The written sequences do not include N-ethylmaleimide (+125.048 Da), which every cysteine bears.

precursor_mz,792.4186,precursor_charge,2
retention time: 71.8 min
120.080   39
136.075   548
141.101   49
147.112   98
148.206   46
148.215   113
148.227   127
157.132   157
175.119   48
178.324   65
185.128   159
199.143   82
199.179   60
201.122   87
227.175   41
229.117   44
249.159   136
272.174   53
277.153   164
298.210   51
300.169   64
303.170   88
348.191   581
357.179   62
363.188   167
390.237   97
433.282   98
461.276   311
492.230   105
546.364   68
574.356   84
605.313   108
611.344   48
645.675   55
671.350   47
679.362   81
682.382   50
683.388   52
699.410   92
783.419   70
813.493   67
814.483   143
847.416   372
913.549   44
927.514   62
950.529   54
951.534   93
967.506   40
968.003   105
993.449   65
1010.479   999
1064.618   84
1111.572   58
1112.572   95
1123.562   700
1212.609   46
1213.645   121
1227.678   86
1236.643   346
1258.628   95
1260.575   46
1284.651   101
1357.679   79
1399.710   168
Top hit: ALYLLYNQLESEK
Match confidence: high
Modified residues: none; Calculated monoisotopic mass: 1582.8243 Da; Precursor error: -1.0 ppm; Intensity explained: 67%; Bonds covered: 9 of 12; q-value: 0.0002
Annotation: imm Y (136.075), y1 (147.112), a2 (157.132), b2 (185.128), internal-LL-CO (199.179), internal-LL (227.175), internal-LY-CO (249.159), internal-LY (277.153), b3 (348.191), y3 (363.188), internal-LYL (390.237), a4 (433.282), b4 (461.276), y4 (492.230), a5 (546.364), b5 (574.356), y5 (605.313), precursor-H2O^2+ (783.419), y7 (847.416), y8-NH3 (993.449), y8 (1010.479), y9 (1123.562), y10 (1236.643), y11 (1399.710)

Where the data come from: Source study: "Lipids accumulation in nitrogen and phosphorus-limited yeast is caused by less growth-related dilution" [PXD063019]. Species listed for the study: Yarrowia lipolytica and Rhodotorula toruloides. The sample: strain: IFO0880; material: cells; method: label-free data-dependent acquisition, Orbitrap Fusion Lumos. Digested with trypsin. Spectra were acquired by HCD fragmentation.